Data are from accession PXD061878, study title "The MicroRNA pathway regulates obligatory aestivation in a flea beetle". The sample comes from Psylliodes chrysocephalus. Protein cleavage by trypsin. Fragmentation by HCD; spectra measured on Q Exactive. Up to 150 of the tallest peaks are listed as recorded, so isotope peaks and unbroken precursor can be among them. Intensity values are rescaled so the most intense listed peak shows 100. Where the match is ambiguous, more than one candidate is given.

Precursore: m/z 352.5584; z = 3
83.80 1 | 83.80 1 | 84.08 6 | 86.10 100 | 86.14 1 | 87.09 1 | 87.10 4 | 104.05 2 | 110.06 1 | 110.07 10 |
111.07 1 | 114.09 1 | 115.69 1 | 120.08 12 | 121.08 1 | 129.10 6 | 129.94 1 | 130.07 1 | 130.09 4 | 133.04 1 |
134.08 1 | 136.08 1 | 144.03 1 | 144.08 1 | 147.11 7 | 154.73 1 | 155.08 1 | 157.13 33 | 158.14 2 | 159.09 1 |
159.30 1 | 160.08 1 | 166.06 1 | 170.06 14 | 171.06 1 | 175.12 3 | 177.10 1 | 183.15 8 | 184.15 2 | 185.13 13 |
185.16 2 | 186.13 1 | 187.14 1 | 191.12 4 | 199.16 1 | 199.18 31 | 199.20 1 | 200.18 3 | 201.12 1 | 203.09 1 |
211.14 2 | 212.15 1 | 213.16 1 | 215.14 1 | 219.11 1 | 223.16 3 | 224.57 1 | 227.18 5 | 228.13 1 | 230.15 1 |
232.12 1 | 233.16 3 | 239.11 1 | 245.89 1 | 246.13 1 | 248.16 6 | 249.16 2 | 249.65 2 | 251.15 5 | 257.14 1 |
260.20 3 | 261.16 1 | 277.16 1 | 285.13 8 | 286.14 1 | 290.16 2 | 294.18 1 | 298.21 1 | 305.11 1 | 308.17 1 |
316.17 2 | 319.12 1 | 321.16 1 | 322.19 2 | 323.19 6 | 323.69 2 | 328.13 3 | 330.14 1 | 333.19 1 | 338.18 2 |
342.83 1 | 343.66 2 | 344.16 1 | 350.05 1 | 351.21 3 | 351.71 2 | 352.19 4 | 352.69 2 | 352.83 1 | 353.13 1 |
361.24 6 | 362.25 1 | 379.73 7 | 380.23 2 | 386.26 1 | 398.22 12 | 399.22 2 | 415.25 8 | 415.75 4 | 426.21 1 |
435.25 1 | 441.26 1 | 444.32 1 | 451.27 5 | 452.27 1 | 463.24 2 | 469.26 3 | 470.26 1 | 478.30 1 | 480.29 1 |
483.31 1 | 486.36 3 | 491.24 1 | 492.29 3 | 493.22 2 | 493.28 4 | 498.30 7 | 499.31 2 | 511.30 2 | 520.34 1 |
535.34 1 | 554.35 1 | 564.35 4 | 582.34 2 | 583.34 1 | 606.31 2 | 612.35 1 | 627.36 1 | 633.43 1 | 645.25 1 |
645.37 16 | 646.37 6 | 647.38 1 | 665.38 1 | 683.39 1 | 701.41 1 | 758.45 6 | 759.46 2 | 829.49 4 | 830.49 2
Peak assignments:
m/z 147.11: y(1) +K
m/z 248.16: y(2) +T
m/z 361.24: y(3) +I
m/z 498.30: y(4) +H
m/z 249.65: y(4)²⁺
m/z 645.37: y(5) +F
m/z 323.19: y(5)²⁺
m/z 758.45: y(6) +L
m/z 379.73: y(6)²⁺
m/z 829.49: y(7) +A
m/z 415.25: y(7)²⁺
m/z 227.18: b(2) +LI
m/z 298.21: b(3) +A
m/z 129.10: y(1)-H2O
m/z 130.09: y(1)-NH3
m/z 230.15: y(2)-H2O
m/z 480.29: y(4)-H2O
m/z 627.36: y(5)-H2O
m/z 199.18: a(2)
m/z 157.13: int(IA-CO)
m/z 185.13: int(IA)
m/z 187.14: int(IT-CO)
m/z 215.14: int(IT)
m/z 223.16: int(HI-CO)
m/z 233.16: int(LF-CO)
m/z 251.15: int(HI)
m/z 257.14: int(FH-CO)
m/z 261.16: int(LF)
m/z 285.13: int(FH)
m/z 352.19: int(HIT)
m/z 398.22: int(LFH)
m/z 469.26: int(ALFH)
m/z 511.30: int(LFHI)
m/z 84.08: immonium K-NH3
m/z 86.10: immonium L/I
m/z 110.07: immonium H
m/z 120.08: immonium F
m/z 87.10: immonium L/I 13C
m/z 111.07: immonium H 13C
m/z 121.08: immonium F 13C
m/z 158.14: int(IA-CO) 13C
m/z 186.13: int(IA) 13C
m/z 200.18: a(2) 13C
m/z 249.16: y(2) 13C
m/z 286.14: int(FH) 13C
m/z 323.69: y(5)²⁺ 13C
m/z 362.25: y(3) 13C
m/z 380.23: y(6)²⁺ 13C
m/z 399.22: int(LFH) 13C
m/z 415.75: y(7)²⁺ 13C
m/z 470.26: int(ALFH) 13C
m/z 499.31: y(4) 13C
m/z 646.37: y(5) 13C
m/z 647.38: y(5) 13C2
m/z 759.46: y(6) 13C
m/z 830.49: y(7) 13C
Best hit: LIALFHITK
Estimated probability: 99%
Modified residues: none
Theoretical neutral mass: 1054.6539 Da
Precursor error: -0.5 ppm
Explained intensity: 75%
Protein match: Uncharacterized protein (PSYICH_LOCUS15502, A0A9P0DDX2)
Residues: 221-229
Precursor neutral mass: 1054.653 Da